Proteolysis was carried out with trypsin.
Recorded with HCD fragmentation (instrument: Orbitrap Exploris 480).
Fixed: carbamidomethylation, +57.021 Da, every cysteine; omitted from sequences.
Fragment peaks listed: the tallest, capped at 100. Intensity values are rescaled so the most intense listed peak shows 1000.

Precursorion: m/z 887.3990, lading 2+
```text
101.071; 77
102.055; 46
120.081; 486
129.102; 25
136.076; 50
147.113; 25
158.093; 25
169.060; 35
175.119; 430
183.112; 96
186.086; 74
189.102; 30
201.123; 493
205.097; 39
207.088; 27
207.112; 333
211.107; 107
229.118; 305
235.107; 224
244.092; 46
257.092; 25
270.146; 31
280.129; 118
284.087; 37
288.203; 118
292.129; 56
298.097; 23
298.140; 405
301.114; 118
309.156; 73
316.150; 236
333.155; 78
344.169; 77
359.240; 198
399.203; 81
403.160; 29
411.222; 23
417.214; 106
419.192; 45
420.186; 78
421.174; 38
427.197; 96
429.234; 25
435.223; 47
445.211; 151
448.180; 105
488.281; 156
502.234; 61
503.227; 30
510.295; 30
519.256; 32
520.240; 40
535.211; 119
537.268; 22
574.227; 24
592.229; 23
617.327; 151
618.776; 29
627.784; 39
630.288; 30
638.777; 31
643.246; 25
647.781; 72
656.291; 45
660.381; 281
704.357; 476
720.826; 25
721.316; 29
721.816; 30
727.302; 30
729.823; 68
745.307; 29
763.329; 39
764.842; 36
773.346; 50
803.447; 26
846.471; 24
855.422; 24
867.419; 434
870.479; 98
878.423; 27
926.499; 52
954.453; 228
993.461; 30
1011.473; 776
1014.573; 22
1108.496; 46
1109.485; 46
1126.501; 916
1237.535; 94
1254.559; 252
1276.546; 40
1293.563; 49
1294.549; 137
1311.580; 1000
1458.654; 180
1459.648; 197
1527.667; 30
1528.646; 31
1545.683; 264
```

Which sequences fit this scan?
  EVSFGQDGSYSEEAIR [high]

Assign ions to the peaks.
y1 (175.12) | y2 (288.20) | y3 (359.24) | y4 (488.28) | y5 (617.33) | y6 (704.36) | y7 (867.42) | y8 (954.45) | y9 (1011.47) | y10 (1126.50) | y11 (1254.56) | y11^2 (627.78) | y12 (1311.58) | y12^2 (656.29) | y13 (1458.65) | y13^2 (729.82) | y14 (1545.68) | y14^2 (773.35) | b2 (229.12) | b3 (316.15) | b5 (520.24) | b7 (763.33) | y1-NH3 (158.09) | y9-H2O (993.46) | y10-H2O (1108.50) | y11-NH3 (1237.54) | y11-H2O^2 (618.78) | y12-H2O (1293.56) | y12-NH3 (1294.55) | y12-NH3^2 (647.78) | y13-H2O^2 (720.83) | y13-NH3^2 (721.32) | y14-H2O (1527.67) | y14-NH3 (1528.65) | b2-H2O (211.11) | b3-H2O (298.14) | b4-H2O (445.21) | b5-H2O (502.23) | b6-H2O (630.29) | b7-H2O (745.31) | a1 (102.06) | a2 (201.12) | int GQ (186.09) | int FG (205.10) | int SF-CO (207.11) | int SF (235.11) | int QD (244.09) | int SFG (292.13) | int GQD (301.11) | int FGQ (333.16) | int SFGQ (420.19) | int FGQD (448.18) | immonium Q (101.07) | immonium F (120.08) | immonium Y (136.08) | y13-NH3^2 13C (721.82) | y13 13C (1459.65)

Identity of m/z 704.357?
For m/z 704.357, the assignment is y6: the last 6 residues (SEEAIR), charge 1+.

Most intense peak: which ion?
That peak, m/z 1311.580, is y12: the last 12 residues (GQDGSYSEEAIR), charge 1+.

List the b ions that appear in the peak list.
b2, b3, b5 and b7.

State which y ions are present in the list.
y1, y2, y3, y4, y5, y6, y7, y8, y9, y10, y11, y12, y13 and y14.